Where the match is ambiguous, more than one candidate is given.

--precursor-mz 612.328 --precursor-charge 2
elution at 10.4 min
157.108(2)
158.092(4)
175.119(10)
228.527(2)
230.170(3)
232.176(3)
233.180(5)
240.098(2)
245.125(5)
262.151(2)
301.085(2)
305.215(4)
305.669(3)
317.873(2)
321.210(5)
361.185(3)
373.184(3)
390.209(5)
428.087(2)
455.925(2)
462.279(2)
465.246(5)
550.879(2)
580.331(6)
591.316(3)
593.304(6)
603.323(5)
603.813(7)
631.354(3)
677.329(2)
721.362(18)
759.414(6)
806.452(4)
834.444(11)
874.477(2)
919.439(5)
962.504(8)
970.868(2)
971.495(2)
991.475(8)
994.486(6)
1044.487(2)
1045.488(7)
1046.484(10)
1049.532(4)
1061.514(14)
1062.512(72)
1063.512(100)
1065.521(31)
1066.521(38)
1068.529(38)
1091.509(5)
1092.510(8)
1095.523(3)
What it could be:
#1 [+304.2071]-C[+57.0215]QQLQSR | very strong, 99%
Monoisotopic mass: 1222.6413 Da; Cleavages seen: 6 of 6; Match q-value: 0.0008; From protein: SLIT-ROBO Rho GTPase-activating protein 2 (Srgap2, Q91Z67); Protein's organism: Mus musculus; Measured neutral mass: 1222.641 Da; Order not shown by the fragments: none
Ions assigned:
* 157.108 = y1-H2O
* 158.092 = y1-NH3
* 175.119 = y1
* 245.125 = y2-NH3
* 262.151 = y2
* 305.215 = tag ion
* 373.184 = y3-NH3
* 390.209 = y3
* 465.246 = b1
* 593.304 = b2
* 603.323 = precursor-H2O^2
* 603.813 = precursor-NH3^2
* 631.354 = y5
* 721.362 = b3
* 759.414 = y6
* 806.452 = a4
* 834.444 = b4
* 962.504 = b5
* 1049.532 = b6

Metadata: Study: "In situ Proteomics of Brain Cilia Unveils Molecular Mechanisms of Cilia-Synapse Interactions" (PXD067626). The sample was taken from Mus musculus. The sample: extract: streptavidin-enriched biotinylated proteins; fraction: fraction 5. The protein sample was treated with trypsin for digestion. Peptide fragmentation: HCD.